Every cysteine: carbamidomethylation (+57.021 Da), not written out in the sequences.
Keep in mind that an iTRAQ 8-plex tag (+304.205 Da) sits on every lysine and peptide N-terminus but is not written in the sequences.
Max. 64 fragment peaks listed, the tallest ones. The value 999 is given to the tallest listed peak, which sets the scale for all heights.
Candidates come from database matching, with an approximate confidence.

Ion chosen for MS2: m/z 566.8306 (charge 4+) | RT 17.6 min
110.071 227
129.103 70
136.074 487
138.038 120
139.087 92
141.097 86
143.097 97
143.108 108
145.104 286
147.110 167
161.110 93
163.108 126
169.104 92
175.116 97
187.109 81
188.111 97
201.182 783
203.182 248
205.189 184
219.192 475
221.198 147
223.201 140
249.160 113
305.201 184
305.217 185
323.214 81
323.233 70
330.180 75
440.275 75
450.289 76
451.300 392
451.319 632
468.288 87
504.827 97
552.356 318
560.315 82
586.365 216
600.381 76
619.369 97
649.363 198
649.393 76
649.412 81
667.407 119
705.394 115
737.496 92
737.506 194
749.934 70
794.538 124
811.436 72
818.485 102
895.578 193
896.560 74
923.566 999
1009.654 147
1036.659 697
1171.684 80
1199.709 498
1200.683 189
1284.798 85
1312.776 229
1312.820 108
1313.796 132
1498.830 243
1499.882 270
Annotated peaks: 451.32 y1+, 552.36 y2+, 737.51 b1+, 794.54 b2+, 923.57 b3+, 1036.66 b4+, 1199.71 b5+, 600.38 b5++, 1312.82 b6+, 1498.83 b8+, 749.93 b8++, 649.39 y3-NH3+, 895.58 a3+, 1284.80 a6+, 136.07 Imm-Y
Ranking:
1. KGEIYLADVNTK as its M+1 isotope [favoured]
2. KGEIYLADVN[Deamidated]TK [outside chance]
Protein match: Mitochondrial outer membrane protein porin (Ahy_A03g010952, A0A445DP69)
Residues: 107-118
Protein's organism: Arachis hypogaea
Measured neutral mass: 2263.293 Da (M+1 peak)

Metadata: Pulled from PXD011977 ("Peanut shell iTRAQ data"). In terms of species, the sample is from Arachis hypogaea. Experimental condition: run type: fraction series; material: shell; extract: high-pH reversed-phase peptide fraction; itraq channels: mixed treatment conditions. Protease used: trypsin. Run on TripleTOF 5600.